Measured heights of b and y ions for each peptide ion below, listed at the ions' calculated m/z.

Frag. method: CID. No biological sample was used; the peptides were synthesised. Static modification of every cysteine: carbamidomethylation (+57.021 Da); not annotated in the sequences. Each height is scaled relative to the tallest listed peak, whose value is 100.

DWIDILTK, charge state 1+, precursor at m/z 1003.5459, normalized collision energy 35
302.114 ... 18 <b2>
361.245 ... 32 <y3>
415.198 ... 28 <b3>
474.329 ... 48 <y4>
530.225 ... 67 <b4>
589.356 ... 30 <y5>
643.309 ... 100 <b5>
702.440 ... 14 <y6>
756.393 ... 70 <b6>
857.440 ... 47 <b7>
888.519 ... 96 <y7>

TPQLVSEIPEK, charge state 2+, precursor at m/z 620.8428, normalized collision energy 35
199.108 ... 6 <b2>
276.155 ... 2 <y2>
327.166 ... 5 <b3>
373.208 ... 94 <y3>
401.221 ... 1 <y7^2>
440.250 ... 29 <b4>
486.292 ... 41 <y4>
521.793 ... 26 <y9^2>
539.319 ... 38 <b5>
570.319 ... 42 <y10^2>
615.335 ... 5 <y5>
702.367 ... 100 <y6>
755.393 ... 18 <b7>
801.435 ... 82 <y7>
868.477 ... 54 <b8>
914.519 ... 39 <y8>
965.530 ... 2 <b9>
1042.578 ... 22 <y9>
1094.573 ... 4 <b10>
1139.631 ... 1 <y10>

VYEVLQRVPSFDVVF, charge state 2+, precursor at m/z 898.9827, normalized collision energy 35
392.182 ... 2 <b3>
479.250 ... 2 <y4>
604.334 ... 2 <b5>
626.318 ... 1 <y5>
659.861 ... 1 <b11^2>
703.396 ... 2 <y12^2>
717.375 ... 22 <b12^2>
732.393 ... 3 <b6>
766.909 ... 100 <b13^2>
767.917 ... 25 <y13^2>
810.403 ... 67 <y7>
816.443 ... 74 <b14^2>
888.494 ... 6 <b7>
909.472 ... 6 <y8>
987.562 ... 87 <b8>
1065.573 ... 4 <y9>
1084.615 ... 2 <b9>
1171.647 ... 2 <b10>
1193.631 ... 3 <y10>
1306.715 ... 1 <y11>
1318.715 ... 9 <b11>
1433.742 ... 2 <b12>
1532.811 ... 5 <b13>
1534.826 ... 2 <y13>

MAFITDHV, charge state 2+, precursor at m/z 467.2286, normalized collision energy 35
203.085 ... 34 <b2>
255.145 ... 7 <y2>
350.153 ... 39 <b3>
366.190 ... 18 <y6^2>
370.172 ... 8 <y3>
401.708 ... 1 <y7^2>
408.689 ... 9 <b7^2>
471.220 ... 7 <y4>
564.285 ... 3 <b5>
584.304 ... 43 <y5>
731.372 ... 100 <y6>
802.409 ... 20 <y7>
816.371 ... 2 <b7>

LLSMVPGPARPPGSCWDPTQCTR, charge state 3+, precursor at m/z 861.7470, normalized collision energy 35
544.316 ... 7 <b5>
680.874 ... 3 <b14^2>
762.356 ... 2 <y6>
781.330 ... 1 <y13^2>
943.425 ... 2 <y16^2>
971.936 ... 1 <y17^2>
1020.462 ... 100 <y18^2>
1022.582 ... 4 <b10>
1069.997 ... 3 <y19^2>
1179.033 ... 4 <y21^2>

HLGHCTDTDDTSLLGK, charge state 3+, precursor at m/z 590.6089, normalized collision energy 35
204.134 ... 22 <y2>
223.119 ... 13 <b4^2>
251.150 ... 28 <b2>
303.134 ... 34 <b5^2>
308.172 ... 24 <b3>
317.218 ... 18 <y3>
353.658 ... 24 <b6^2>
411.172 ... 100 <b7^2>
430.302 ... 9 <y4>
445.231 ... 46 <b4>
461.695 ... 30 <b8^2>
475.245 ... 6 <y9^2>
517.334 ... 22 <y5>
519.209 ... 57 <b9^2>
532.759 ... 4 <y10^2>
576.722 ... 60 <b10^2>
583.283 ... 6 <y11^2>
605.261 ... 10 <b5>
618.382 ... 48 <y6>
627.246 ... 16 <b11^2>
663.298 ... 34 <y12^2>
670.762 ... 16 <b12^2>
706.309 ... 6 <b6>
727.304 ... 28 <b13^2>
731.828 ... 6 <y13^2>
733.409 ... 55 <y7>
760.338 ... 60 <y14^2>
783.846 ... 40 <b14^2>
812.357 ... 18 <b15^2>
816.880 ... 42 <y15^2>
821.336 ... 13 <b7>
848.436 ... 60 <y8>
949.484 ... 61 <y9>
1064.511 ... 45 <y10>
1165.558 ... 15 <y11>
1325.589 ... 3 <y12>

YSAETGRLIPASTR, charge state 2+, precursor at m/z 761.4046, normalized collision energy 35
251.103 ... 1 <b2>
276.167 ... 3 <y2>
322.140 ... 1 <b3>
363.199 ... 4 <y3>
383.180 ... 2 <b7^2>
434.236 ... 4 <y4>
439.722 ... 2 <b8^2>
451.182 ... 2 <b4>
457.283 ... 3 <y8^2>
485.793 ... 7 <y9^2>
496.264 ... 5 <b9^2>
531.289 ... 100 <y5>
536.317 ... 86 <y10^2>
544.790 ... 1 <b10^2>
552.230 ... 2 <b5>
600.838 ... 6 <y11^2>
609.251 ... 4 <b6>
623.825 ... 2 <b12^2>
636.357 ... 9 <y12^2>
644.373 ... 27 <y6>
679.873 ... 6 <y13^2>
757.457 ... 5 <y7>
765.353 ... 6 <b7>
878.437 ... 15 <b8>
913.558 ... 1 <y8>
970.579 ... 1 <y9>
991.521 ... 100 <b9>
1088.573 ... 2 <b10>
1159.611 ... 14 <b11>
1246.643 ... 10 <b12>
1347.690 ... 16 <b13>

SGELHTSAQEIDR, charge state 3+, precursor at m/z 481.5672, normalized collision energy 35
145.061 ... 4 <b2>
175.119 ... 10 <y1>
202.119 ... 1 <y3^2>
266.640 ... 2 <y4^2>
274.103 ... 8 <b3>
290.146 ... 23 <y2>
313.151 ... 5 <b6^2>
330.669 ... 24 <y5^2>
356.667 ... 4 <b7^2>
366.188 ... 9 <y6^2>
387.187 ... 2 <b4>
392.185 ... 25 <b8^2>
403.230 ... 60 <y3>
409.704 ... 1 <y7^2>
456.215 ... 40 <b9^2>
460.228 ... 8 <y8^2>
520.736 ... 34 <b10^2>
524.246 ... 6 <b5>
528.757 ... 12 <y9^2>
532.273 ... 100 <y4>
577.278 ... 16 <b11^2>
585.299 ... 37 <y10^2>
625.294 ... 4 <b6>
634.791 ... 3 <b12^2>
649.820 ... 49 <y11^2>
660.331 ... 28 <y5>
678.331 ... 25 <y12^2>
712.326 ... 10 <b7>
731.368 ... 5 <y6>
783.363 ... 27 <b8>
818.400 ... 1 <y7>
911.422 ... 7 <b9>
919.448 ... 1 <y8>
1040.464 ... 3 <b10>

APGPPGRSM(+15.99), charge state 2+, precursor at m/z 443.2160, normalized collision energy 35
169.097 ... 9 <b2>
226.119 ... 4 <b3>
253.085 ... 2 <y2>
282.134 ... 6 <y5^2>
323.171 ... 4 <b4>
330.660 ... 47 <y6^2>
359.171 ... 79 <y7^2>
407.697 ... 100 <y8^2>
409.186 ... 2 <y3>
420.224 ... 2 <b5>
466.208 ... 7 <y4>
563.261 ... 76 <y5>
633.347 ... 1 <b7>
660.313 ... 12 <y6>
717.335 ... 41 <y7>

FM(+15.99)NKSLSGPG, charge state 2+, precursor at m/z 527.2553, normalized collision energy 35
173.092 ... 49 <y2>
230.114 ... 33 <y3>
295.111 ... 26 <b2>
317.146 ... 25 <y4>
323.182 ... 1 <y7^2>
409.154 ... 6 <b3>
412.702 ... 2 <b7^2>
430.230 ... 7 <y5>
441.213 ... 5 <b8^2>
453.721 ... 22 <y9^2>
489.739 ... 25 <b9^2>
517.262 ... 14 <y6>
537.249 ... 7 <b4>
624.281 ... 8 <b5>
645.357 ... 10 <y7>
737.365 ... 58 <b6>
759.400 ... 100 <y8>
824.397 ... 67 <b7>
881.419 ... 85 <b8>
906.435 ... 5 <y9>

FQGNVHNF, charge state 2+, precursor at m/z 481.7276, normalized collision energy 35
166.086 ... 5 <y1>
258.632 ... 2 <y4^2>
276.134 ... 39 <b2>
280.129 ... 5 <y2>
333.156 ... 2 <b3>
342.167 ... 1 <b6^2>
399.188 ... 13 <b7^2>
408.193 ... 8 <y7^2>
417.188 ... 10 <y3>
447.199 ... 3 <b4>
516.257 ... 4 <y4>
546.267 ... 3 <b5>
630.299 ... 4 <y5>
683.326 ... 6 <b6>
687.321 ... 100 <y6>
797.369 ... 5 <b7>
815.379 ... 3 <y7>